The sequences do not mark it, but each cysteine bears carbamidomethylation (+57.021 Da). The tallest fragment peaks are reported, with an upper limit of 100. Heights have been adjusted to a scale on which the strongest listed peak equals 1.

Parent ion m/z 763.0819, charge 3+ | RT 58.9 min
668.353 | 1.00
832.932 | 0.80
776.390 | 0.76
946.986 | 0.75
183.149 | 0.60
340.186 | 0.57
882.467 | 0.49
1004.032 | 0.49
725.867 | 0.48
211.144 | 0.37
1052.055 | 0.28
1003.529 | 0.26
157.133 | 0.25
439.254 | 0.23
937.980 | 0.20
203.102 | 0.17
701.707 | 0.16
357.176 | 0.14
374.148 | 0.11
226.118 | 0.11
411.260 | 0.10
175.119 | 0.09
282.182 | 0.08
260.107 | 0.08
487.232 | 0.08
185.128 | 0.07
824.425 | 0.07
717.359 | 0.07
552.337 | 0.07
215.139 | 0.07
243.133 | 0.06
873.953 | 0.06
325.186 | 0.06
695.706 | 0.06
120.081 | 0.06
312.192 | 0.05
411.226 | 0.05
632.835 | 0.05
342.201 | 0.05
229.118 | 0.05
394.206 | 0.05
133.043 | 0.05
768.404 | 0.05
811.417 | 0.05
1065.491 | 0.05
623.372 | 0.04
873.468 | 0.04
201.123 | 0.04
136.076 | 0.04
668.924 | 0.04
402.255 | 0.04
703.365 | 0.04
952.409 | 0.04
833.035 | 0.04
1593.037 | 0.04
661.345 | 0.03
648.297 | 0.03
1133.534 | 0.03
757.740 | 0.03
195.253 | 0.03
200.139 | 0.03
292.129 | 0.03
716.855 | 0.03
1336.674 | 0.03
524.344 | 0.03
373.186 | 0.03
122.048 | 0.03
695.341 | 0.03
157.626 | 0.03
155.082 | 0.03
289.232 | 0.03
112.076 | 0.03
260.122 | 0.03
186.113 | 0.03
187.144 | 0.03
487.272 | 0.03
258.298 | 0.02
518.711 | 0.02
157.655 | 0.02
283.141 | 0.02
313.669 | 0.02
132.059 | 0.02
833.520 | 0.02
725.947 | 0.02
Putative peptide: ALPLEVLTN[+0.9840]AYQISLEEARR
Certainty: firm, 98%
Intensity explained: 80%
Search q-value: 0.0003
Observed mass: 2286.224 Da
Annotation: 136.076 [immonium Y]; 157.133 [a2]; 175.119 [y1]; 183.149 [internal LP-CO]; 185.128 [b2]; 187.144 [internal LT-CO]; 201.123 [internal IS]; 211.144 [internal LP]; 215.139 [internal LT]; 229.118 [internal EV]; 243.133 [internal LE]; 282.182 [b3]; 292.129 [internal YQ]; 340.186 [internal PLE]; 342.201 [internal LEV]; 402.255 [y3]; 439.254 [internal PLEV]; 487.272 [y8^2+]; 552.337 [internal PLEVL]; 623.372 [b6]; 632.835 [y10^2+]; 668.353 [y11^2+]; 701.707 [y18^3+]; 716.855 [y12-H2O^2+]; 717.359 [y12-NH3^2+]; 725.867 [y12^2+]; 776.390 [y13^2+]; 824.425 [y14-NH3^2+]; 832.932 [y14^2+]; 873.468 [y15-H2O^2+]; 873.953 [y15-NH3^2+]; 882.467 [y15^2+]; 937.980 [y16-H2O^2+]; 946.986 [y16^2+]; 1003.529 [y17^2+]; 1004.032 [y17^2+ 13C]; 1052.055 [y18^2+]

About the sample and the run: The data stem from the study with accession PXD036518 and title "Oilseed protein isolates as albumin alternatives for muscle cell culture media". Experimental condition: organism: Brassica napus; material: rapeseed protein isolate; extract: alkaline extraction, acid precipitation, soluble at pH 7.2, ultrafiltration 3 kDa. Protease: trypsin. Fragment spectra were generated by HCD and measured on Orbitrap Exploris 480.